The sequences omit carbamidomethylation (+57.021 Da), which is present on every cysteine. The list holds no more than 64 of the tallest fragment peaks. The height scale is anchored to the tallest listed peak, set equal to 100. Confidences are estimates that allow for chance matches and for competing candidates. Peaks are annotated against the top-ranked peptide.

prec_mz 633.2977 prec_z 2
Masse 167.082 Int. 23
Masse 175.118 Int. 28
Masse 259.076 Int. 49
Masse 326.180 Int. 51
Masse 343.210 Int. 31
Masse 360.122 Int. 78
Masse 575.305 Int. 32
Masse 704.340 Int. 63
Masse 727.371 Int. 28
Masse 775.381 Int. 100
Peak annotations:
775.381 y7
360.122 b3-H2O
704.340 y6
326.180 y3-NH3
259.076 b2-H2O
575.305 y5
343.210 y3
175.118 y1
Interpretation: EM[+15.9949]TLAEMTPAR 0.99
Modifications: oxidation on M2; Share of listed intensity explained: 89%; Source protein: 3-methylcrotonyl-CoA carboxylase subunit alpha (MccA) (KXV57_004123, A0A9P8NIW8); Species: Aspergillus fumigatus; Observed mass: 1264.581 Da

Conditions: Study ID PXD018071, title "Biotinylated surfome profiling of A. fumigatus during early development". This sample is of Aspergillus fumigatus CEA10 origin. Sample details: strain: CEA10; extract: SDS buffer extract. The peptides result from digestion with trypsin. These spectra were measured on Q Exactive HF.